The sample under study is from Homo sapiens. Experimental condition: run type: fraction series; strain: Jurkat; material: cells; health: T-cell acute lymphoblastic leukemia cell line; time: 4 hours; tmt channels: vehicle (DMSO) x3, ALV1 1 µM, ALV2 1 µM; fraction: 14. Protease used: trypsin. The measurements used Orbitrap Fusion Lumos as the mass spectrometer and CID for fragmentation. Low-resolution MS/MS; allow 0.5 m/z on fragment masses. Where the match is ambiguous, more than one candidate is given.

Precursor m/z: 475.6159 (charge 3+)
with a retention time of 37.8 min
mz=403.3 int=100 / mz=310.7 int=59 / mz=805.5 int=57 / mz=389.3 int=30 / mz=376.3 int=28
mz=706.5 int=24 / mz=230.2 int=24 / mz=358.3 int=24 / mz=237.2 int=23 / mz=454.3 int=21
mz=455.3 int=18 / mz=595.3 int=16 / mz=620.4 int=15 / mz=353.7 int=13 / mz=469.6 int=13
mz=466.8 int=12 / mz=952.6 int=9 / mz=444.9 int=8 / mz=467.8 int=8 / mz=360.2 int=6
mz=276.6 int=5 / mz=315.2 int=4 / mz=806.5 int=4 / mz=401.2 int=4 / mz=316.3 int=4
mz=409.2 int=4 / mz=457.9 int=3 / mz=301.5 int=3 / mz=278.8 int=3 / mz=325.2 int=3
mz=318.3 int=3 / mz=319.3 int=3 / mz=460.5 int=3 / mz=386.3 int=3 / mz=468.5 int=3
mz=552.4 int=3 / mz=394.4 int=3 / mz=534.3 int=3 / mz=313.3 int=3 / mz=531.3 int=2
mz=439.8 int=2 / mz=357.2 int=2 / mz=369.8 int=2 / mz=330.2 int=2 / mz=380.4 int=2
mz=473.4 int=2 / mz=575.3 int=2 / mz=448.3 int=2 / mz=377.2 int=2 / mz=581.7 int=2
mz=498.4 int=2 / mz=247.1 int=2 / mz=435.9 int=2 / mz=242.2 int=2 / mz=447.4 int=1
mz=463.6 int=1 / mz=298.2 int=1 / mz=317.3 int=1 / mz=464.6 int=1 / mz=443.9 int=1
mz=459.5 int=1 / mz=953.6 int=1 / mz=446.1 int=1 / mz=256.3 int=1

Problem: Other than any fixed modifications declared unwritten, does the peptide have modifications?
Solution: Yes. To be listed: a TMT 6/10/11-plex tag on the N-terminus, oxidation on M7 and a TMT 6/10/11-plex tag on K9.

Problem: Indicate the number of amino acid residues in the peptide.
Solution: Residue count: 9.

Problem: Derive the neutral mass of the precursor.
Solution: M = (m/z − 1.00728) × 3 = 1423.826 Da.

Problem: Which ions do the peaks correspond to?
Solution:
- y1, 376.3
- y2++, 237.2
- y3, 620.4
- y3++, 310.7
- y4++, 360.2
- b1, 358.3
- b3, 552.4
- b4++, 325.2
- b5, 706.5
- b5++, 353.7
- b6, 805.5
- b6++, 403.3
- b7, 952.6
- b6-H2O++, 394.4
- precursor-H2O+++, 469.6
- y1 iso1, 377.2
- b6 iso1, 806.5
- b7 iso1, 953.6

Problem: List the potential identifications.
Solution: (tmt)-QPPPGVM(ox)PK(tmt) (firm)

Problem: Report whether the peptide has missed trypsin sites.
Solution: None present.

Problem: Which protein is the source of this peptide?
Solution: CCR4-NOT transcription complex subunit 1 (CNOT1, A5YKK6), residues 686 to 694.

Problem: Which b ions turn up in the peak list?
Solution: b1, b3, b4, b5, b6 and b7.

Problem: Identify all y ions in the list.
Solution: y1, y2, y3 and y4.